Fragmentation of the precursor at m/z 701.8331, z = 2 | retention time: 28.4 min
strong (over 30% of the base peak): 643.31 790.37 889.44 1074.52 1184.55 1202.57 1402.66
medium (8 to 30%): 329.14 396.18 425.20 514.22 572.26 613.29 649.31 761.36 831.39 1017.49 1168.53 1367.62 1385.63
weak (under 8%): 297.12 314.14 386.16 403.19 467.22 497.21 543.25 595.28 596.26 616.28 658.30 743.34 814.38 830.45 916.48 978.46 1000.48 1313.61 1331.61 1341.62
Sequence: AEQGQVFAFYDK - very strong, 99%
Modified residues: none | Chemical formula: C65H91N15O20 | Calculated monoisotopic mass: 1401.6565 Da | Precursor error: -3.4 ppm | Backbone bonds with an ion: 9 of 11 | Observed mass: 1401.652 Da
Assigned peaks: 314.14 (int(QGQ)), 329.14 (b3), 386.16 (b4), 425.20 (y3), 497.21 (b5-NH3), 514.22 (b5), 572.26 (y4), 595.28 (b6-H2O), 596.26 (b6-NH3), 613.29 (b6), 643.31 (y5), 743.34 (b7-NH3), 790.37 (y6), 814.38 (b8-NH3), 831.39 (b8), 889.44 (y7), 978.46 (b9), 1000.48 (y8-NH3), 1017.49 (y8), 1074.52 (y9), 1184.55 (y10-H2O), 1202.57 (y10), 1313.61 (y11-H2O), 1331.61 (y11), 1402.66 (precursor)

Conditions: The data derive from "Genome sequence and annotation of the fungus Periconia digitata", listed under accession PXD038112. Organism(s): Periconia digitata. Conditions of this sample: strain: Y3 (CNCM I-4278); material: mycelium. Protein cleavage by trypsin. For these measurements the instrument was timsTOF Pro.